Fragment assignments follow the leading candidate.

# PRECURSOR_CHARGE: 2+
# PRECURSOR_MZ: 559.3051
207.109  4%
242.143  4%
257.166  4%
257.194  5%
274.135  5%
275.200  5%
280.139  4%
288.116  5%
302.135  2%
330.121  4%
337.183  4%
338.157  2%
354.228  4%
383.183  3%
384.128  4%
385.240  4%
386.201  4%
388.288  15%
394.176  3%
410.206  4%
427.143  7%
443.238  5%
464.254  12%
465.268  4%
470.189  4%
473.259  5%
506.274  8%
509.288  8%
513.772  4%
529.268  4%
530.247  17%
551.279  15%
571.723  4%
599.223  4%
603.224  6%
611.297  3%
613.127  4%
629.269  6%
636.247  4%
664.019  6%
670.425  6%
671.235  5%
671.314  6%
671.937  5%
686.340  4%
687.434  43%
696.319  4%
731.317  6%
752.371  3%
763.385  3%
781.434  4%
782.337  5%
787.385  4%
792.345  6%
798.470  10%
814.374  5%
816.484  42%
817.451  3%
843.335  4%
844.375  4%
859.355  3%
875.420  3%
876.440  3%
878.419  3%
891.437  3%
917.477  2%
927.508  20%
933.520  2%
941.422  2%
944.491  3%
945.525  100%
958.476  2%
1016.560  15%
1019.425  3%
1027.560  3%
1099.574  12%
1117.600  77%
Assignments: 388.288: y3 +LKK, 687.434: y6 +EGL, 816.484: y7 +E, 945.525: y8 +E, 473.259: y8++, 1016.560: y9 +A, 302.135: b3 +TAE, 670.425: y6-NH3, 798.470: y7-H2O, 927.508: y8-H2O, 464.254: y8-H2O++, 599.223: b6-H2O, 274.135: a3, 1117.600: precursor
Leading candidate: TAEEEGLLKK
ID confidence: confident, 98%
Modified residues: none | Share of listed intensity explained: 55% | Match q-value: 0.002 | Protein match: L-lactate dehydrogenase C chain (Ldhc, P00342) | Measured neutral mass: 1116.596 Da | Peptide ends: one end was not made by the enzyme | Stretches of unproven order: E5-L7, L8-K10

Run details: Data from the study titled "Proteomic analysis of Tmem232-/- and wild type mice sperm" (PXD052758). Sampled organism(s): Mus musculus. Sample conditions: material: sperm from caudal epididymis; time: 8 weeks old; multiplexed genotypes: Tmem232 knockout and wild type. Enzyme used for proteolysis: trypsin. Source instrument: timsTOF Pro. Peaks come from MaxQuant's processed lists, in which most multiply charged fragments are given as 1+.